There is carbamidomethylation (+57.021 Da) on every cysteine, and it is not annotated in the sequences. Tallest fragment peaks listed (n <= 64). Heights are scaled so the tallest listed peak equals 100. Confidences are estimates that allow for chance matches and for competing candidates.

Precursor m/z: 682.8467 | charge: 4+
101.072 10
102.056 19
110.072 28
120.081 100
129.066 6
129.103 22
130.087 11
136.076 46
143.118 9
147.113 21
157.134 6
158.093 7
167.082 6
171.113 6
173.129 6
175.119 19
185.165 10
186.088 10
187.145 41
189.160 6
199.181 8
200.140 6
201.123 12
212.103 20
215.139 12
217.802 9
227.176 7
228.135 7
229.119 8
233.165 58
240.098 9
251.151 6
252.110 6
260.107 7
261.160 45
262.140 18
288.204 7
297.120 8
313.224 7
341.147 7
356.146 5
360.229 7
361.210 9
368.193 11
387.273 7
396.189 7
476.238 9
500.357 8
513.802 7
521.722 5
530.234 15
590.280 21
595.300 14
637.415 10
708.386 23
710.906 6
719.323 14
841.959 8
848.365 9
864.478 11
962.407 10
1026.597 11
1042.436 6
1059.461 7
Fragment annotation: 120.081 Imm-F | 233.165 a2+ | 261.160 b2+ | 110.072 Imm-H | 129.103 y1-H2O+ | 147.113 y1+ | 590.280 y5+ | 212.103 internal-PN | 102.056 Imm-E | 262.140 y2+ | 530.234 y9++ | 719.323 y6+ | 201.123 internal-VE-CO | 130.087 y1-NH3+ | 962.407 y8+ | 101.072 Imm-Q | 361.210 y3+ | 476.238 y4+ | 848.365 y7+ | 199.181 internal-IL-CO | 229.119 internal-VE | 227.176 internal-IL | 360.229 b3+ | 341.147 internal-PNE | 1059.461 y9+ | 1042.436 y9-NH3+ | 252.110 internal-NH | 521.722 y9-NH3++
Suggested sequence: FLVEK[+114.0429]ILVNHQSFPNEENDVDK
Certainty: almost certain
Modified residues: a diglycine remnant of ubiquitin on K5
Formula: C121H186N32O40
Monoisotopic mass: 2727.3504 Da
Explained intensity: 57%
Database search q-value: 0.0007
Residues whose order the peaks leave open: F1-L2, E4-F13

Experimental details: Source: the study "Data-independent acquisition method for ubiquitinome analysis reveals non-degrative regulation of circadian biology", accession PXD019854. The sample analysed here came from Homo sapiens. Sample conditions: strain: U2OS; material: cells; treatment: MG132 (proteasome inhibitor); dose: 10 µM; time: 4 h; medium: DMEM with 10% fetal bovine serum; extract: diGly (K-ε-GG) antibody enrichment; fraction: pool P2. The peptides come from proteins digested with trypsin. Tandem mass spectra were obtained on Q Exactive by means of HCD fragmentation.